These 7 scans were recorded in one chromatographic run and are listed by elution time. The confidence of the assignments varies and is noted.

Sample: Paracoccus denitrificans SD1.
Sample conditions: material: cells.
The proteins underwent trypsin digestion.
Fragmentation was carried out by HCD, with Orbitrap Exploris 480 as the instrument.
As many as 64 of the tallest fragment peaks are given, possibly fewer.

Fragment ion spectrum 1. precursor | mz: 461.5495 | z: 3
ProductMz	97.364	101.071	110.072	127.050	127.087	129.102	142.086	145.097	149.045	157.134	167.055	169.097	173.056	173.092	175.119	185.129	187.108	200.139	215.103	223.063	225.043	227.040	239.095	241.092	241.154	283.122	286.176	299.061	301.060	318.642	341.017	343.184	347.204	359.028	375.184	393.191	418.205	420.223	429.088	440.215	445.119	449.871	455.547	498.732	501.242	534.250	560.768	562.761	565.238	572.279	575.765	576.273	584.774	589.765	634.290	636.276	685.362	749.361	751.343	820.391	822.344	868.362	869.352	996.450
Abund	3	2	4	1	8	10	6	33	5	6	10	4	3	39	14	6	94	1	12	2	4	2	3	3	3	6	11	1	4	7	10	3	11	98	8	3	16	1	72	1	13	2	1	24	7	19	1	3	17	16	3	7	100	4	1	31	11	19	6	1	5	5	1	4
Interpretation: unknown
Measured neutral mass: 1381.627 Da

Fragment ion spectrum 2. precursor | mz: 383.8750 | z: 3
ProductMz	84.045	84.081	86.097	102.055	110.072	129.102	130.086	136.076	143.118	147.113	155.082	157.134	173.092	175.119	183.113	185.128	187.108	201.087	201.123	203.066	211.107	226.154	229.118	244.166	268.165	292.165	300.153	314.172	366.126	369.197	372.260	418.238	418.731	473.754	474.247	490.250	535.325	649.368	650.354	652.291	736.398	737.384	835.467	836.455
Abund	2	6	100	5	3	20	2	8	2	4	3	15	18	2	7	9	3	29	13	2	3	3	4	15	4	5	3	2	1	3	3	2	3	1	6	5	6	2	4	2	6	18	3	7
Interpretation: unidentified
Measured neutral mass: 1148.603 Da
Some peaks fit a peptide that may have been co-isolated: IAEVSNYKPK [z=3] - y1 147.113, b2 185.128, y2 244.166, b3 314.172, y3 372.260, y4 535.325, y5 649.368, y6 736.398, y7 835.467

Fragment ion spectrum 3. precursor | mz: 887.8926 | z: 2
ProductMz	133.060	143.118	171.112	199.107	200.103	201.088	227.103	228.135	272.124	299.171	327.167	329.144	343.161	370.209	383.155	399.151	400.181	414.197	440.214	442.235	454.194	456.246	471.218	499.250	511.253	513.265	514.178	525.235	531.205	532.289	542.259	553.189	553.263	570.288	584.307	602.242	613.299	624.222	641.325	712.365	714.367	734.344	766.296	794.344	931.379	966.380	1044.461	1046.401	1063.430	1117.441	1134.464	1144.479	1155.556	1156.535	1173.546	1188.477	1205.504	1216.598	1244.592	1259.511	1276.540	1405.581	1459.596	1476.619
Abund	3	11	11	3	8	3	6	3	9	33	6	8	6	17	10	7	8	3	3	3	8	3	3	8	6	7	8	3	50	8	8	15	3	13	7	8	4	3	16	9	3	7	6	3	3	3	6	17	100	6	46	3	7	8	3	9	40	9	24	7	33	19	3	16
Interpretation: no reliable match
Measured neutral mass: 1773.771 Da

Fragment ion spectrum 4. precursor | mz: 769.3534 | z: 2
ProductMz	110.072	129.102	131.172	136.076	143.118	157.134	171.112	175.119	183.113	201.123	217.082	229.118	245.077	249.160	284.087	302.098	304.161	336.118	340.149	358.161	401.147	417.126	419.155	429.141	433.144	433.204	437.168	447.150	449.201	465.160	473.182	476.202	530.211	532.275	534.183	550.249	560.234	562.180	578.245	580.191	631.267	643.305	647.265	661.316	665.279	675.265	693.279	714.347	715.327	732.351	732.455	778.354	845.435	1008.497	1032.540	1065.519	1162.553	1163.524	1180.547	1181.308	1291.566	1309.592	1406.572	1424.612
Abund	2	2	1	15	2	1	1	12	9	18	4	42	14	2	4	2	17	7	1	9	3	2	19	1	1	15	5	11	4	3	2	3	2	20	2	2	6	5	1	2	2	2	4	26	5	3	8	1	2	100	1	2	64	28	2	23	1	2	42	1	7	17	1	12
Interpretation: not identified
Measured neutral mass: 1536.692 Da

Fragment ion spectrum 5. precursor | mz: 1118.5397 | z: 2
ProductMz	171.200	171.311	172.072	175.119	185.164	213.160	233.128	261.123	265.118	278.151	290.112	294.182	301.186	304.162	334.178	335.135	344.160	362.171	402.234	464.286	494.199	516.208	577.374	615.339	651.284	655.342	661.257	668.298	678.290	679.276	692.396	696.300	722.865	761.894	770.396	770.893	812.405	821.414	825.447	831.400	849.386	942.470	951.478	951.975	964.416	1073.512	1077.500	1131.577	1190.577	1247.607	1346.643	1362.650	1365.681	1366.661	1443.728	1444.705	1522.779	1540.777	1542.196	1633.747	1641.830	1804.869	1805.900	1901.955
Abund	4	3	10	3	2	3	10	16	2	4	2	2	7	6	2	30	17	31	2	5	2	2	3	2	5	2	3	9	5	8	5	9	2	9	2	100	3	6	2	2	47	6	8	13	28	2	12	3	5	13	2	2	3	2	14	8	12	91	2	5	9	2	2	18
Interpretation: no reliable match
Measured neutral mass: 2235.065 Da

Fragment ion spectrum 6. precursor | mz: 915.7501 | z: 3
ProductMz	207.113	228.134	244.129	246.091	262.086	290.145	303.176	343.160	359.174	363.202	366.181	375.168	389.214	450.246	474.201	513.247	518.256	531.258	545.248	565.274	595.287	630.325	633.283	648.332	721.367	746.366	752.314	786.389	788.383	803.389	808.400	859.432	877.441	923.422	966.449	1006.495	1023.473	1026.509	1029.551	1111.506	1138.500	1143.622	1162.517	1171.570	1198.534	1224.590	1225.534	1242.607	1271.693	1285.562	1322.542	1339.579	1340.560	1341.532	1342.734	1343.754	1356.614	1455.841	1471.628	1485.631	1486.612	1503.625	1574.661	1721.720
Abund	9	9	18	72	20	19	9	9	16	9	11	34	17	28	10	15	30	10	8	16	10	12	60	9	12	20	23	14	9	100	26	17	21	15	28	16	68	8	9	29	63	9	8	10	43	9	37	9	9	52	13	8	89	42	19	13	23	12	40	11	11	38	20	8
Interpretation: no confident match
Measured neutral mass: 2744.228 Da

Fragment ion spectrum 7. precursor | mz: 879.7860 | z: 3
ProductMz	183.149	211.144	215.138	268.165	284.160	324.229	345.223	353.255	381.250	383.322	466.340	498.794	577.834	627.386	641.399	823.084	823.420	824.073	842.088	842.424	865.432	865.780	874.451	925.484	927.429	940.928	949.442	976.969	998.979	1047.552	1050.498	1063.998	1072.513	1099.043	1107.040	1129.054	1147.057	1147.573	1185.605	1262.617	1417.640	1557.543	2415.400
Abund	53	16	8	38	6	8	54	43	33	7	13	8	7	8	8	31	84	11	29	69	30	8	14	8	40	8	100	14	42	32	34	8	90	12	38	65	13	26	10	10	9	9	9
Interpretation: unknown
Measured neutral mass: 2636.336 Da